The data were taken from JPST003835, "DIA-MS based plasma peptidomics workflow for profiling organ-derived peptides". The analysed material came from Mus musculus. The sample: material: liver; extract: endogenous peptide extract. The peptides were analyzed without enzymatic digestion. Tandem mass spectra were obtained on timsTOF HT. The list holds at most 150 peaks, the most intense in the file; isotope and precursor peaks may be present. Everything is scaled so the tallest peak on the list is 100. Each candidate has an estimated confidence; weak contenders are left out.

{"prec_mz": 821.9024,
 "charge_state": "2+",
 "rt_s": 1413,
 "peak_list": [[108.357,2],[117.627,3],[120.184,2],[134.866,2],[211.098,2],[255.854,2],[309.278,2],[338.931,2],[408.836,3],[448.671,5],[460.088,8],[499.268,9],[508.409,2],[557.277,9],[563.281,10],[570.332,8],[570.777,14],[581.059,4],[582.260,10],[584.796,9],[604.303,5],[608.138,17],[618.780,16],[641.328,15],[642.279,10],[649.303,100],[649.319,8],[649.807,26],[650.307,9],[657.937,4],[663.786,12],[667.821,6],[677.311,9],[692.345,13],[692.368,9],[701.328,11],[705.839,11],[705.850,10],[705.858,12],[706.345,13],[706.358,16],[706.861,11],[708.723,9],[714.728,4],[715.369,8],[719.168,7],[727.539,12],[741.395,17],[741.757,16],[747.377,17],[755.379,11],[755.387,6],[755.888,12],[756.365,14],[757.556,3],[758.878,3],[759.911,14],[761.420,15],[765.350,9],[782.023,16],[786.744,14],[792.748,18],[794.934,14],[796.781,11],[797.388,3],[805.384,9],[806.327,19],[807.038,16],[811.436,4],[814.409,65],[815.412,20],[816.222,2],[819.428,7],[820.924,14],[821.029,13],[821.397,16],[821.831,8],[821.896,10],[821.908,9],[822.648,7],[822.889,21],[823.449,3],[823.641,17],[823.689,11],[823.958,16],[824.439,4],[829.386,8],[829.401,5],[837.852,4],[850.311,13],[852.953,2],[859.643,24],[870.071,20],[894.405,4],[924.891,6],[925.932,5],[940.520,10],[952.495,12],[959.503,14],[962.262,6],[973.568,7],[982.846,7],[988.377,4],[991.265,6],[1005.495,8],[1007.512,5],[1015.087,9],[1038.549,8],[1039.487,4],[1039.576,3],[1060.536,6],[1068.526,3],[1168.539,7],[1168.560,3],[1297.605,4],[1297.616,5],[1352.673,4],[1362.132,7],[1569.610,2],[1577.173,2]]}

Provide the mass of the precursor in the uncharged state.
By the relation M = (m/z − 1.00728) × 2, M is 1641.790 Da.

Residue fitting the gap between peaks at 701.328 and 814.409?
The peaks are 113.081 apart, matching leucine or isoleucine (L/I) with residue mass 113.084.

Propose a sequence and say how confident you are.
RSPSASDLPQEELVD
Confidence in the match: 0.99

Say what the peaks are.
[(829.401, "y7"), (499.268, "b5"), (701.328, "b7"), (814.409, "b8"), (1168.560, "b11"), (584.796, "b11^2"), (1297.605, "b12"), (649.303, "b12^2"), (705.850, "b13^2"), (755.379, "b14^2"), (1039.487, "y9-H2O"), (797.388, "b8-NH3"), (821.908, "parent^2"), (649.807, "b12^2 isotope"), (650.307, "b12^2 2nd isotope"), (706.345, "b13^2 isotope"), (706.358, "b13^2 isotope"), (706.861, "b13^2 2nd isotope"), (815.412, "b8 isotope")]

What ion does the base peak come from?
m/z 649.303 is identified as b12^2, representing the first 12 residues (RSPSASDLPQEE), charge 2+.

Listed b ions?
b5, b7, b8, b11, b12, b13 and b14.